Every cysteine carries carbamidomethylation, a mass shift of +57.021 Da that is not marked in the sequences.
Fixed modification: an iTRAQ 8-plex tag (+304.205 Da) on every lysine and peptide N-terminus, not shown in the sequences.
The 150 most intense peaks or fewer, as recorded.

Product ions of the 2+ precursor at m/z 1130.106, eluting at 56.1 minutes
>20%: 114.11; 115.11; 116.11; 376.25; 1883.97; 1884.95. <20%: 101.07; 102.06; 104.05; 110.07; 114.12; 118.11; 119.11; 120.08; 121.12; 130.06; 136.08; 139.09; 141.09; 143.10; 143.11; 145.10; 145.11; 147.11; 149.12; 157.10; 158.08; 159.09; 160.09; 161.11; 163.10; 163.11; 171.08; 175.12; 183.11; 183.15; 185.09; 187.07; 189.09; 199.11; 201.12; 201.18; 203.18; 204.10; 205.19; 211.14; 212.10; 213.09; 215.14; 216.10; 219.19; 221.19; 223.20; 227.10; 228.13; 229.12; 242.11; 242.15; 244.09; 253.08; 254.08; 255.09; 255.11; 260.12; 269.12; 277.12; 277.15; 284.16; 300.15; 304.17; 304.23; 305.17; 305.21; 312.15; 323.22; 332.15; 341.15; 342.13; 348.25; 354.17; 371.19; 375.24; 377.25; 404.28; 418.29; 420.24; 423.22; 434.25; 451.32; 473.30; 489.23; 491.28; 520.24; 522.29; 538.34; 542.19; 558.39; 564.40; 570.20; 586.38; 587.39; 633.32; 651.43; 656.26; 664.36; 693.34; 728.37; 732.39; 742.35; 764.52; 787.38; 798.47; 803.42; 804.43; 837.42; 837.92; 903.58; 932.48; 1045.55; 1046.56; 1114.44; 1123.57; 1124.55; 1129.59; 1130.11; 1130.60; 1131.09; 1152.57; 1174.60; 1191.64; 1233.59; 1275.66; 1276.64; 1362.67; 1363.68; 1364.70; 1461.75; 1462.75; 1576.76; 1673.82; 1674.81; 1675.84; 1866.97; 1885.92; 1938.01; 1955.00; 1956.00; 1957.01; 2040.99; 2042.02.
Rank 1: APLPDVSTEIEAVLSEER
Estimated probability: 99%
Modifications: only the fixed ones; Formula: C91[13C]7H163N24[15N]O35; Calculated mass: 2258.1949 Da; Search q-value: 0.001; Source protein: Lipin-3 (C7M84_020522, A0A423SBV1); Residues: 941-958; Taxon: Penaeus vannamei; Neutral mass: 2258.197 Da; Order taken from the database: S15-E16
Fragment matches:
b1 376.25
reporter ion 116.11
reporter ion 114.11
reporter ion 115.11
y17 1883.97
precursor(2+) 13C 1130.60
precursor(2+) 1130.11
reporter ion 121.12
y15 1673.82
b3 586.38
reporter ion 119.11
a1 348.25
reporter ion 118.11
y15 13C 1674.81
y13 1461.75
internal-PD 213.09
b1 13C 377.25
a3 558.39
y1 175.12
y12 1362.67
y2 304.17
y7 803.42
y9 1045.55
internal-PL-28 183.15
y13 13C 1462.75
internal-PDV 312.15
y4 520.24
y5 633.32
y8 932.48
internal-PL 211.14
y12 13C 1363.68
y6 732.39
b5 798.47
y11 1275.66
b3 13C 587.39
internal-PD-28 185.09
internal-LS 201.12
y15(2+) 837.42
y17-17 1866.97
y7 13C 804.43
internal-EAV 300.15
b2 473.30
reporter ion 114.12
y9 13C 1046.56
y2 13C 305.17
immonium E 102.06
b16-18 1938.01
y15(2+) 13C 837.92
internal-PLPD 423.22
y10 1174.60
y14 1576.76
internal-LS-18 183.11
internal-ST-18 171.08
internal-PLPDV 522.29
internal-ST 189.09

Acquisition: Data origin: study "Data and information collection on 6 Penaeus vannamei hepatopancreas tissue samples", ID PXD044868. Sample from Penaeus vannamei. Recorded for this sample: material: hepatopancreas; treatment: white spot syndrome virus infection; time: 12 h post infection. Digested with trypsin. Data were collected on Q Exactive HF.